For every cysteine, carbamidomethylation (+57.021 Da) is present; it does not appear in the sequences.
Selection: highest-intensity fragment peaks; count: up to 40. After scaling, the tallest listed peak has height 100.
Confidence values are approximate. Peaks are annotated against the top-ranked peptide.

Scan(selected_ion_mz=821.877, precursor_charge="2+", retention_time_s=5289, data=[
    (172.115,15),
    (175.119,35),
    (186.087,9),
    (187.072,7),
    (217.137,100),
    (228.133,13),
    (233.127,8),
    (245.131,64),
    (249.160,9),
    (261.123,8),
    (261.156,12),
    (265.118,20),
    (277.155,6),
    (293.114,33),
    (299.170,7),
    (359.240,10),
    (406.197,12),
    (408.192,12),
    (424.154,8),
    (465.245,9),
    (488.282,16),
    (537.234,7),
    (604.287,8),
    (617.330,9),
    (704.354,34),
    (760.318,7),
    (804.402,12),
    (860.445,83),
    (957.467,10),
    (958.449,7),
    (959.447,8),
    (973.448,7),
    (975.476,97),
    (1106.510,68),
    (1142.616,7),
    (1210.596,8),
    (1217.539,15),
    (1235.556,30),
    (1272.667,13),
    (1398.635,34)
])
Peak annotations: y1 +R at 175.119; y3 +LA at 359.240; y4 +E at 488.282; y5 +E at 617.330; y6 +S at 704.354; y8 +GV at 860.445; y9 +D at 975.476; y10 +M at 1106.510; y11 +E at 1235.556; y12 +Y at 1398.635; b2 +ML at 245.131; b3 +Y at 408.192; b4 +E at 537.234; y9-H2O at 957.467; y9-NH3 at 958.449; y11-H2O at 1217.539; a2 at 217.137; int LY-CO at 249.160; int YE-CO at 265.118; int LY at 277.155; int YE at 293.114; int LYE at 406.197; int YEM at 424.154; y9-NH3 isotope at 959.447
Likeliest peptide: MLYEMDGVSEELAR
Confidence: 99%
PTMs: none; Explained intensity: 83%

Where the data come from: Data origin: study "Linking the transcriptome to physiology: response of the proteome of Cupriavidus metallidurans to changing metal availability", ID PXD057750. Sample: Cupriavidus metallidurans CH34. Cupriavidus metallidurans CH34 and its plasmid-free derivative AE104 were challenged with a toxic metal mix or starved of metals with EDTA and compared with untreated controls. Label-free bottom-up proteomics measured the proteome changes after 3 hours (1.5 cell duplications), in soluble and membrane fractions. Conditions of this sample: medium: Tris-buffered mineral salt medium with sodium gluconate. The enzyme used for digestion was trypsin. Instrument used: Orbitrap Exploris 480. Fragmentation used: HCD.